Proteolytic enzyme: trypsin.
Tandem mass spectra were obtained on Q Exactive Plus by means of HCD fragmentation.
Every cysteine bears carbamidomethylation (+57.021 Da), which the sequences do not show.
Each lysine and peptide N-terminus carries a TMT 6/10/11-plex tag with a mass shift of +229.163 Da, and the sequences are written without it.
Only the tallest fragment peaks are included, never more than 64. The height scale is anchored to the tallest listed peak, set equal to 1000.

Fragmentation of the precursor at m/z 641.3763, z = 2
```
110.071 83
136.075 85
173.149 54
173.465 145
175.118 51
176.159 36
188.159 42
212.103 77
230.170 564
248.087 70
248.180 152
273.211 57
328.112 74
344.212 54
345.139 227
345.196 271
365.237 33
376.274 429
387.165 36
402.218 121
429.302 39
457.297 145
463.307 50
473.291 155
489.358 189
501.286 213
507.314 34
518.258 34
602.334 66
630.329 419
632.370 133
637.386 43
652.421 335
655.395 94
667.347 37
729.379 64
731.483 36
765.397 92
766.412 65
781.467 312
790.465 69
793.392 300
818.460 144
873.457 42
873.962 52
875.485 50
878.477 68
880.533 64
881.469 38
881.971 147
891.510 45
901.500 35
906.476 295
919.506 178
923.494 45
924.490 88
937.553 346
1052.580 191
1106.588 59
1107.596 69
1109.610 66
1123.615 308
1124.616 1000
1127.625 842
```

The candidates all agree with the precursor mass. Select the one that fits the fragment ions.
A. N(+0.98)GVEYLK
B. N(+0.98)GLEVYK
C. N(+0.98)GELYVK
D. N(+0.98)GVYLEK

Which one? A, N(+0.98)GVEYLK. How many b and y ions does each candidate match? 12 for A, 6 for B, 6 for C and 8 for D.

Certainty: 99%
Assigned peaks: 230.170 is tag ion, 376.274 is y1, 630.329 is b4, 937.553 is y6, 652.421 is y3, 781.467 is y4, 793.392 is b5, 906.476 is b6, 345.196 is b1, 501.286 is b3, 489.358 is y2, 473.291 is a3, 632.370 is precursor-H2O²⁺, 402.218 is b2, 765.397 is a5, 136.075 is imm Y, 878.477 is a6, 602.334 is a4, 880.533 is y5